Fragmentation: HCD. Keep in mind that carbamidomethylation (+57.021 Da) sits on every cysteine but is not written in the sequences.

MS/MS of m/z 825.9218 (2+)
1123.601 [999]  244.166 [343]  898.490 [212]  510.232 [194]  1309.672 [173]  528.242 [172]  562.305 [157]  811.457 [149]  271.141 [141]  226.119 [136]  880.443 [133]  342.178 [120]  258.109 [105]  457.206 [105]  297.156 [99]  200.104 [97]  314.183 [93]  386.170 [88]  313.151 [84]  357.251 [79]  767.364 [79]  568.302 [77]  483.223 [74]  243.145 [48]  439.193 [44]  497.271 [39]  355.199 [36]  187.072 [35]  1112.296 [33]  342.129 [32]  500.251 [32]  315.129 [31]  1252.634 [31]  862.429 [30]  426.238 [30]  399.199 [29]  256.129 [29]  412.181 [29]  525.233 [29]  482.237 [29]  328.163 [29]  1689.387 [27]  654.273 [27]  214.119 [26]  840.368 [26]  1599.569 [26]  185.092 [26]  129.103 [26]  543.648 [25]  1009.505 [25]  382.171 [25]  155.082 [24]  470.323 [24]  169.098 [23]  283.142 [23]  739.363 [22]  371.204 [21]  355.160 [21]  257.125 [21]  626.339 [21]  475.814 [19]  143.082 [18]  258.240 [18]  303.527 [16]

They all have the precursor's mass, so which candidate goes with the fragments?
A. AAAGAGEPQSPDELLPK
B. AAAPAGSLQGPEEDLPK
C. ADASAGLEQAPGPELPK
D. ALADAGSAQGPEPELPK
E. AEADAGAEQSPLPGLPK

A fits best. For the b and y ions, the match counts are 14 for A, 4 for B, 4 for C, 2 for D and 2 for E.

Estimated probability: 99%
What each peak is: 1123.601 = y(10), 244.166 = y(2), 898.490 = y(8), 510.232 = b(7)-18, 1309.672 = y(12), 528.242 = b(7), 562.305 = y(10)(2+), 811.457 = y(7), 271.141 = b(4), 226.119 = internal PQ, 342.178 = b(5), 258.109 = internal AGE, 200.104 = internal AAG, 314.183 = a(5), 313.151 = internal PQS, 357.251 = y(3), 568.302 = internal PDELL, 243.145 = a(4), 187.072 = internal GE, 342.129 = internal PDE, 500.251 = a(7), 315.129 = internal GAGE, 1252.634 = y(11), 399.199 = b(6), 412.181 = internal GEPQ, 525.233 = internal PQSPD, 654.273 = internal PQSPDE, 214.119 = b(3), 185.092 = internal SP, 129.103 = y(1)-18, 371.204 = a(6), 355.160 = internal EPQ, 257.125 = internal AGAG, 143.082 = b(2)